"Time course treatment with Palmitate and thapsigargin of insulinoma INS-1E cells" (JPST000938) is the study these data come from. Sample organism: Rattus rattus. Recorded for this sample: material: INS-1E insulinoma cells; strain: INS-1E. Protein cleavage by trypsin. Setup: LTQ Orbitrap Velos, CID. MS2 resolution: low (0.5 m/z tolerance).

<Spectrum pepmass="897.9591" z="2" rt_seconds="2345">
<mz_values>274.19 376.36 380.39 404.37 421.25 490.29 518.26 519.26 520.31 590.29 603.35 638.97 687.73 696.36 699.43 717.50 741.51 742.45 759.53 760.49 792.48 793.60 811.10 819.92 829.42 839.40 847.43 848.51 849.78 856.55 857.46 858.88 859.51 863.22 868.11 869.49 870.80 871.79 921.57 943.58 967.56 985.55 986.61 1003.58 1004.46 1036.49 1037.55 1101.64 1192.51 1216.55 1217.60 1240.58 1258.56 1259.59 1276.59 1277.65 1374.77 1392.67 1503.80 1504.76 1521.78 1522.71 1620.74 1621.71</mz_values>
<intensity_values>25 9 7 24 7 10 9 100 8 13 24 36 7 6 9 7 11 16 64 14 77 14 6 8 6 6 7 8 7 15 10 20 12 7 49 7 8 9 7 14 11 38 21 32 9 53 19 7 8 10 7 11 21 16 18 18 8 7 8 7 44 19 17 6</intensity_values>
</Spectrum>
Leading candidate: [+304.2054]-VDASDEDRISEVR
Reliability: firm, 99%
Other candidates: none close
Formula: C66[13C]7H123N22[15N]O29; Theoretical neutral mass: 1793.9062 Da; Precursor mass error: -1.4 ppm; Intensity explained: 71%; Backbone bonds with an ion: 11 of 12; Protein match: Synaptojanin-1 (Synj1, Q62910); Precursor neutral mass: 1793.904 Da; Residues whose order the peaks leave open: S4-D5
Matched peaks: [(274.19, "y(2)"), (376.36, "a(1)"), (380.39, "y(6)++"), (404.37, "b(1)"), (490.29, "y(4)"), (519.26, "b(2)"), (520.31, "b(2) 13C"), (590.29, "b(3)"), (603.35, "y(5)"), (638.97, "y(11)++"), (696.36, "y(12)++"), (741.51, "y(6)-H2O"), (742.45, "y(6)-NH3"), (759.53, "y(6)"), (760.49, "y(6) 13C"), (792.48, "b(5)"), (793.60, "b(5) 13C"), (811.10, "b(12)++"), (856.55, "y(7)-H2O"), (857.46, "y(7)-H2O 13C"), (921.57, "b(6)"), (1003.58, "y(8)"), (1004.46, "y(8) 13C"), (1036.49, "b(7)"), (1037.55, "b(7) 13C"), (1101.64, "y(9)-NH3"), (1192.51, "b(8)"), (1258.56, "y(11)-H2O"), (1259.59, "y(11)-H2O 13C"), (1276.59, "y(11)"), (1277.65, "a(9)"), (1392.67, "b(10)"), (1503.80, "b(11)-H2O"), (1521.78, "b(11)"), (1522.71, "b(11) 13C"), (1620.74, "b(12)"), (1621.71, "b(12) 13C")]